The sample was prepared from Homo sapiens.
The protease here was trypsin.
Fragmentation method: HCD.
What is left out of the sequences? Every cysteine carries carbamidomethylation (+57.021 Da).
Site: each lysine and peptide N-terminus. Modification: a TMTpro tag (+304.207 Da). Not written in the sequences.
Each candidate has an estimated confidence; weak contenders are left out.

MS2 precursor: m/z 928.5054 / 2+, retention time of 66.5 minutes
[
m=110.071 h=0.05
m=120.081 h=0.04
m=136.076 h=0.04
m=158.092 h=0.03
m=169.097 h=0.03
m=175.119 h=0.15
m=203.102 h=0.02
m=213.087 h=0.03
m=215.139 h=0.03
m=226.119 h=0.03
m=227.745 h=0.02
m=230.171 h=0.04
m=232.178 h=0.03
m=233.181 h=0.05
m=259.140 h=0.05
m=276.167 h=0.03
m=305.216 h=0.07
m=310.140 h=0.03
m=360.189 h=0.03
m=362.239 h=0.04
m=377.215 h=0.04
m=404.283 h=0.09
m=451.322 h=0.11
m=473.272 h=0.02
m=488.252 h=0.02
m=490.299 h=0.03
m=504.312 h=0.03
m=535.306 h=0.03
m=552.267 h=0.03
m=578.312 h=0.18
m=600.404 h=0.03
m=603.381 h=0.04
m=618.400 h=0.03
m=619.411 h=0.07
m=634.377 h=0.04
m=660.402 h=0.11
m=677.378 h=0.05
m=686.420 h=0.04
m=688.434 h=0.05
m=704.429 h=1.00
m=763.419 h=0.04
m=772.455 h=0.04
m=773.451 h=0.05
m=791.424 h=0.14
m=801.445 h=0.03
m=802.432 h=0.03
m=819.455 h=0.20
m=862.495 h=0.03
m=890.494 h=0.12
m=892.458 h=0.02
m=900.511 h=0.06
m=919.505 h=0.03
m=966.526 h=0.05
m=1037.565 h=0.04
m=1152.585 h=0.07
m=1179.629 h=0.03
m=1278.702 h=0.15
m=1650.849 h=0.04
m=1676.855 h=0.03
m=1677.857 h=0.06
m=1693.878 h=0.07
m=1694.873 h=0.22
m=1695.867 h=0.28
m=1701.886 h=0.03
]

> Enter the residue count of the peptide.
Number of residues: 14.

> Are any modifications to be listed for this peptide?
Yes, list deamidation on N8.

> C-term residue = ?
Residue: arginine (R).

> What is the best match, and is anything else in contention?
GTDVNVFN[Deamidated]TILTTR [high]

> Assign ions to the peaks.
imm. F 120.081 | y1-NH3 158.092 | y1 175.119 | int TT 203.102 | int TI 215.139 | y2-NH3 259.140 | y2 276.167 | intact tag 305.216 | y3-NH3 360.189 | b1 362.239 | y3 377.215 | y4-NH3 473.272 | y4 490.299 | b3 578.312 | y5 603.381 | b4 677.378 | y6-H2O 686.420 | y6 704.429 | b5 791.424 | y7-H2O 801.445 | y7-NH3 802.432 | y7 819.455 | a6 862.495 | b6 890.494 | prec-H2O 2+ 919.505 | y8 966.526 | b7 1037.565 | b8 1152.585 | y10 1179.629 | y11 1278.702

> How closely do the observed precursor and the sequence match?
The calculated value is m/z 928.5079, and the resulting error is -2.7 ppm.

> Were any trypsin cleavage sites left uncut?
There are none.